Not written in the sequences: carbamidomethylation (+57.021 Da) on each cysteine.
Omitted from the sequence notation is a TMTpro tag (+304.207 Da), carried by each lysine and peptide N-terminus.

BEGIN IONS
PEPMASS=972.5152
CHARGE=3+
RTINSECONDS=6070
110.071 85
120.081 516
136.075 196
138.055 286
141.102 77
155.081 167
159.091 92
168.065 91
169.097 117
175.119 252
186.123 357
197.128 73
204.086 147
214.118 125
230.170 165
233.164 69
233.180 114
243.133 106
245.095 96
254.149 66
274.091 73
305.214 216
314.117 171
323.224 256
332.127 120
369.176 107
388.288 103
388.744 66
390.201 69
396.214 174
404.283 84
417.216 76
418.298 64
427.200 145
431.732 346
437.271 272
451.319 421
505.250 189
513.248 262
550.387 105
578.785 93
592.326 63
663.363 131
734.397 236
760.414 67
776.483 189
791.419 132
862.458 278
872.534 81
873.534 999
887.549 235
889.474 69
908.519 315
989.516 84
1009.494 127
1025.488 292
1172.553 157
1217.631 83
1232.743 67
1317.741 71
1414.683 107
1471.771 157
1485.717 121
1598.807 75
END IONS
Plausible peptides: {"GTEAAGAM(+31.99)FLEAIPM(+15.99)SIPPEVK": 0.70, "GTEAAGAM(+31.99)FLEAIP(+15.99)MSIPPEVK": 0.15}
The peaks do not settle the modification site.
Protein match: Alpha-1-antitrypsin (SERPINA1, P01009)
Neutral mass: 2914.524 Da
Peak identities (first sequence): 451.319 y1; 550.387 y2; 776.483 y4; 388.744 y4++; 873.534 y5; 437.271 y5++; 1317.741 y9; 592.326 b3; 663.363 b4; 734.397 b5; 791.419 b6; 862.458 b7; 1025.488 b8; 1172.553 b9; 1414.683 b11; 1485.717 b12; 1598.807 b13; 314.117 internal-PM(+15.99)S-H2O; 332.127 internal-PM(+15.99)S; 390.201 internal-FLE; 120.081 Imm-F; 305.214 intact tag

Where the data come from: Species sampled: Homo sapiens. Protein cleavage by trypsin. The instrument in this experiment was Orbitrap Exploris 480; ions were fragmented by HCD.